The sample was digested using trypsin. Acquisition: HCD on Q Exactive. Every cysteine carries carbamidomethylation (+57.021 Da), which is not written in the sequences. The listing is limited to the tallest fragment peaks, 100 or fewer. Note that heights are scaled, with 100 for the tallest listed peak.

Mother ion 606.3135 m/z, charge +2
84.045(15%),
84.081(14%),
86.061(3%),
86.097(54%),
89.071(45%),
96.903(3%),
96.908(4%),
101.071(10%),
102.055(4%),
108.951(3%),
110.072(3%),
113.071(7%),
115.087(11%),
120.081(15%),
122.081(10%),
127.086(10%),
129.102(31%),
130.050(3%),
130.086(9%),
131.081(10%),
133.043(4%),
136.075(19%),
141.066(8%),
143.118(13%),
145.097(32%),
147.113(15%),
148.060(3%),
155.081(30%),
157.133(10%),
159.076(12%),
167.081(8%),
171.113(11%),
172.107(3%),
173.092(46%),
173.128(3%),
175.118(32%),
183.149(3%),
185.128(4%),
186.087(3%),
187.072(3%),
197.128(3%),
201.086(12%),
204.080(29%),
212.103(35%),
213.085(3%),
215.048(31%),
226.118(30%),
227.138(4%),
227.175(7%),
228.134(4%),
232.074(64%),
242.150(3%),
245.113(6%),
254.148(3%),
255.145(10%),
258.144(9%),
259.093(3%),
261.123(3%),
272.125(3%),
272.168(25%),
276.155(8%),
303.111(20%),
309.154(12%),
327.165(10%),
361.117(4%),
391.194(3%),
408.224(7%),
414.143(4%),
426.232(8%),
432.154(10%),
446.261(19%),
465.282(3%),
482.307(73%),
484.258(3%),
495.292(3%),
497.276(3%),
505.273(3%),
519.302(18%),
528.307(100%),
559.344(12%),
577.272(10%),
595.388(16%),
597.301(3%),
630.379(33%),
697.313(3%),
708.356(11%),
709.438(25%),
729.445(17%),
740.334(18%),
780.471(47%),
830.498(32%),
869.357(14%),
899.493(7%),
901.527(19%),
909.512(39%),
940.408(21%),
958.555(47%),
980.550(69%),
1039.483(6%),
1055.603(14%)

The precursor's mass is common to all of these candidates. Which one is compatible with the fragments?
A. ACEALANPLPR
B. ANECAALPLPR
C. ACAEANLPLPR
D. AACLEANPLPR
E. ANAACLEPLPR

The peptide is ACAEANLPLPR (C).

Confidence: secure, 99%
Labelled peaks:
y1: 175.118
y2: 272.168
y4: 482.307
y5: 595.388
y6: 709.438
y7: 780.471
y8: 909.512
y9: 980.550
b2: 232.074
b3: 303.111
b4: 432.154
y2-NH3: 255.145
y4-NH3: 465.282
b4-H2O: 414.143
a2: 204.080
precursor-H2O++: 597.301
internal-AEA: 272.125
internal-CAE: 361.117
immonium E-H2O: 84.045
immonium L/I: 86.097
immonium E: 102.055
immonium C(cam): 133.043